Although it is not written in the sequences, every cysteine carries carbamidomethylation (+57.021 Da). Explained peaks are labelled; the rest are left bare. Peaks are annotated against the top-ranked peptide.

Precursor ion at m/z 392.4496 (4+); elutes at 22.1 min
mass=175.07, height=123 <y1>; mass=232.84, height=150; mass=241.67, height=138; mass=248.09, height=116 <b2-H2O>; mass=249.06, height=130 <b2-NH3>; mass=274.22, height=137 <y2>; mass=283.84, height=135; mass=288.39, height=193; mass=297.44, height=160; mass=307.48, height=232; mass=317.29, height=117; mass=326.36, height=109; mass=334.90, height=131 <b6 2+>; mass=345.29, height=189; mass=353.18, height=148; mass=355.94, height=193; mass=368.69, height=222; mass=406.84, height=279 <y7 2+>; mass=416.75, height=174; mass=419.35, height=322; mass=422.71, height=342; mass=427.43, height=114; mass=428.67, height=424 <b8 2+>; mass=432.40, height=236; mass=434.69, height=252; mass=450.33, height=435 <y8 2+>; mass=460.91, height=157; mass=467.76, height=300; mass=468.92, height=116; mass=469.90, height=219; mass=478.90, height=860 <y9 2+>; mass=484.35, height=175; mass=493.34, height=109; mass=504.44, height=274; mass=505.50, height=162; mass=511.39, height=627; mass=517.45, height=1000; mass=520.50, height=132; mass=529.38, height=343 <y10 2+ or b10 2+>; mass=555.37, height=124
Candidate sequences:
#1 QHPFTGSTSNHVVR [near certain]
Modifications: none; Monoisotopic mass: 1565.7699 Da; Bonds covered: 6 of 13; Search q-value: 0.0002; Observed mass: 1565.769 Da; Order taken from the database: Q1-T5, S9-V12

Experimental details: The study covers Mus musculus and Rattus norvegicus. Sample details: material: brain membrane fraction; treatment: affinity purification with anti-RTN4R; method: Orbitrap Elite, CID top10. Digestion was done with trypsin. The fragment scans are low resolution (about ±0.5 m/z).